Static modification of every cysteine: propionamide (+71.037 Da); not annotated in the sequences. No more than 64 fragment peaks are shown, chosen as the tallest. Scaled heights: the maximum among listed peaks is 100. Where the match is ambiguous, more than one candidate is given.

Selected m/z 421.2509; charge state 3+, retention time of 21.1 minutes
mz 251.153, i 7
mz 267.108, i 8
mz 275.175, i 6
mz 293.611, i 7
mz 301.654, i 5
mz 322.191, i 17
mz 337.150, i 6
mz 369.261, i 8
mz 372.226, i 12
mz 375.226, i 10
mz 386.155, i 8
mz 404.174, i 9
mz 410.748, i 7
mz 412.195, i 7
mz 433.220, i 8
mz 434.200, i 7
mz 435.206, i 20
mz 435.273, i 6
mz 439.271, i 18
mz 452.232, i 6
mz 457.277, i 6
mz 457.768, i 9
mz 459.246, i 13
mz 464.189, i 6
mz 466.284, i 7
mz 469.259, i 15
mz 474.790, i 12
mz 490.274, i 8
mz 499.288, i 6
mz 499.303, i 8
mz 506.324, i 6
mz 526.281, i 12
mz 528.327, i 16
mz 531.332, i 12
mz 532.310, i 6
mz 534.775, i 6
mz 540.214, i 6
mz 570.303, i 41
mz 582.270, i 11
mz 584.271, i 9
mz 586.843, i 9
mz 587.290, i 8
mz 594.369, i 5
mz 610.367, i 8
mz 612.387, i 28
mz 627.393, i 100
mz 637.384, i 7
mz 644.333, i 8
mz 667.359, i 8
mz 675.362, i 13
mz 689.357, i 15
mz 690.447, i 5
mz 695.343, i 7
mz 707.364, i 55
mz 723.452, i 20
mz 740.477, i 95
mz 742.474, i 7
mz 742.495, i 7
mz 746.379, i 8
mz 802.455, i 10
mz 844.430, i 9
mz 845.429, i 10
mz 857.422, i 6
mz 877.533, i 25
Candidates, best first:
#1 AELAHLVRPQK, probability 0.99
Elemental formula: C56H96N18O15 | Calculated mass: 1260.7303 Da | Error: +0.5 ppm | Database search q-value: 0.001 | Protein match: Huntingtin (HTT, P42858) | Residues: 191-201 | Protein's organism: Homo sapiens | Neutral mass: 1260.731 Da | Cleavage: one end was not made by the enzyme | Residues the ladder does not order: A1-E2, P9-K11
Peak assignments:
mz 251.153, i 7, ann ?
mz 267.108, i 8, ann ?
mz 275.175, i 6, ann ?
mz 293.611, i 7, ann ?
mz 301.654, i 5, ann ?
mz 322.191, i 17, ann ?
mz 337.150, i 6, ann ?
mz 369.261, i 8, ann int(LVR)
mz 372.226, i 12, ann y3
mz 375.226, i 10, ann ?
mz 386.155, i 8, ann ?
mz 404.174, i 9, ann ?
mz 410.748, i 7, ann ?
mz 412.195, i 7, ann ?
mz 433.220, i 8, ann ?
mz 434.200, i 7, ann ?
mz 435.206, i 20, ann ?
mz 435.273, i 6, ann int(LAHL)
mz 439.271, i 18, ann y7++
mz 452.232, i 6, ann ?
mz 457.277, i 6, ann ?
mz 457.768, i 9, ann ?
mz 459.246, i 13, ann ?
mz 464.189, i 6, ann ?
mz 466.284, i 7, ann ?
mz 469.259, i 15, ann ?
mz 474.790, i 12, ann y8++
mz 490.274, i 8, ann ?
mz 499.288, i 6, ann ?
mz 499.303, i 8, ann ?
mz 506.324, i 6, ann ?
mz 526.281, i 12, ann ?
mz 528.327, i 16, ann y4
mz 531.332, i 12, ann y9++
mz 532.310, i 6, ann ?
mz 534.775, i 6, ann ?
mz 540.214, i 6, ann ?
mz 570.303, i 41, ann ?
mz 582.270, i 11, ann ?
mz 584.271, i 9, ann ?
mz 586.843, i 9, ann y10-H2O++
mz 587.290, i 8, ann ?
mz 594.369, i 5, ann ?
mz 610.367, i 8, ann y5-NH3
mz 612.387, i 28, ann ?
mz 627.393, i 100, ann y5
mz 637.384, i 7, ann ?
mz 644.333, i 8, ann ?
mz 667.359, i 8, ann ?
mz 675.362, i 13, ann ?
mz 689.357, i 15, ann ?
mz 690.447, i 5, ann ?
mz 695.343, i 7, ann ?
mz 707.364, i 55, ann ?
mz 723.452, i 20, ann y6-NH3
mz 740.477, i 95, ann y6
mz 742.474, i 7, ann ?
mz 742.495, i 7, ann ?
mz 746.379, i 8, ann ?
mz 802.455, i 10, ann ?
mz 844.430, i 9, ann ?
mz 845.429, i 10, ann ?
mz 857.422, i 6, ann ?
mz 877.533, i 25, ann y7

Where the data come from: Species: Homo sapiens. The proteins had been digested by trypsin. MS/MS acquired on timsTOF Pro.